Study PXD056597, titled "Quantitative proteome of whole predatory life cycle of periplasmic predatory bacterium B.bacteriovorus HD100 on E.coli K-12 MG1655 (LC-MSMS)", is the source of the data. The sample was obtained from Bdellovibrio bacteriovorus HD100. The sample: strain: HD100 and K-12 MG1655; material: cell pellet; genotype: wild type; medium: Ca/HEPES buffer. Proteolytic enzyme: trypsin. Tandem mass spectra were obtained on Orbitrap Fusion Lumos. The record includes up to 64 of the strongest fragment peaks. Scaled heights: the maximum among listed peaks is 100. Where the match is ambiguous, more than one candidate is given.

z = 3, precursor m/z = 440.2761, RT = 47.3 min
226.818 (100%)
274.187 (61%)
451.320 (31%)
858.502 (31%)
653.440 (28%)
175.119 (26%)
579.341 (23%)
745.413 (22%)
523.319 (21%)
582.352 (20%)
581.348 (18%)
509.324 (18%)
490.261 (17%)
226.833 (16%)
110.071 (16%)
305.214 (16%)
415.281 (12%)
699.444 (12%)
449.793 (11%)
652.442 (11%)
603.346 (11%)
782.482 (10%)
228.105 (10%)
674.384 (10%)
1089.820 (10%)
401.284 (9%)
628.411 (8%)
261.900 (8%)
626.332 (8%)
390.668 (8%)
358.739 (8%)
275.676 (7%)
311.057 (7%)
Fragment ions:
- y1 +R, 175.119
- y2 +V, 274.187
- y4 +SE, 490.261
- y5 +I, 603.346
- y6 +A, 674.384
- y7 +A, 745.413
- y8 +I, 858.502
- b4 2+, 358.739
- b5 2+ +I, 415.281
- b7 2+ +SE, 523.319
- b3-NH3, 628.411
- b4-NH3, 699.444
- b6-H2O 2+, 449.793
- intact tag, 305.214
Suggested sequence: [TMTpro]-RIAAISEVR (firm, 99%)
Theoretical neutral mass: 1317.8053 Da; Mass error: +0.9 ppm; Bonds covered: 7 of 8; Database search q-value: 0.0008; Residues the ladder does not order: S6-E7